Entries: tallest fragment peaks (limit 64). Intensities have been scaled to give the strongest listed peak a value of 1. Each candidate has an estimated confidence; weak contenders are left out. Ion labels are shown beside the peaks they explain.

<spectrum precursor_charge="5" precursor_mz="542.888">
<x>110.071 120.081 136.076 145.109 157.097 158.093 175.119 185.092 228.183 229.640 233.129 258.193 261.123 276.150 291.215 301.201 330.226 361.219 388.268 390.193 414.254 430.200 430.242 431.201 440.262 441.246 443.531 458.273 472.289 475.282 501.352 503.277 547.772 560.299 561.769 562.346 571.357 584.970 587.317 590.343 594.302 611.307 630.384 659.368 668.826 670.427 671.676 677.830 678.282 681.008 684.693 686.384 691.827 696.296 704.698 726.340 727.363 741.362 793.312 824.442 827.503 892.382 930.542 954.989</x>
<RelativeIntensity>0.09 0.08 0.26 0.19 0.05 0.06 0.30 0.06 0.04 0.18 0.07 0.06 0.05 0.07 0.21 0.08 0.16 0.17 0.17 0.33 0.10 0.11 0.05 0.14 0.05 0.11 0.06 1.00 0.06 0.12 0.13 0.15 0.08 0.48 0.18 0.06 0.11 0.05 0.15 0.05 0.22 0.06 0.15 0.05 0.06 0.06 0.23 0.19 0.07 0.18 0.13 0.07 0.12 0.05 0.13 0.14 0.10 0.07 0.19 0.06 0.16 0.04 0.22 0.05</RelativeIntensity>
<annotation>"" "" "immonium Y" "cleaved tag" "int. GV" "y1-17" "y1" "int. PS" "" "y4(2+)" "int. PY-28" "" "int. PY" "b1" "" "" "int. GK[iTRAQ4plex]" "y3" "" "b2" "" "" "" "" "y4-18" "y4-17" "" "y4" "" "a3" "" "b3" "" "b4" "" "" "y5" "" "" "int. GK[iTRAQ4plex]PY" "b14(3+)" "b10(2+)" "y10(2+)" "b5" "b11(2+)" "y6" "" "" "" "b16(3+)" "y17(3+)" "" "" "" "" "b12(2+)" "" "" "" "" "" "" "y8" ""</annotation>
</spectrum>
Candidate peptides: {"[iTRAQ4plex]-MNLGVGAYRDDN[Deamidated]GK[iTRAQ4plex]PYVLPSVR": 0.98}
Mods: an iTRAQ 4-plex tag on the N-terminus, deamidation on N12 and an iTRAQ 4-plex tag on K14; Chemical formula: C114[13C]6H192N32[15N]2O35S; Intensity explained: 61%; Bond coverage: 14 of 21; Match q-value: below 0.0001; Protein match: Aspartate aminotransferase, mitochondrial (Got2, P05202); Protein positions: 60-81; Taxon: Mus musculus; Precursor neutral mass: 2709.404 Da

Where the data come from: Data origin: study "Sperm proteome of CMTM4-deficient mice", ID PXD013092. Organism of origin: Mus musculus. The sample: material: sperm; itraq mix: Cmtm4 knockout and wild type. Proteins were subjected to digestion with trypsin. Instrument: Q Exactive.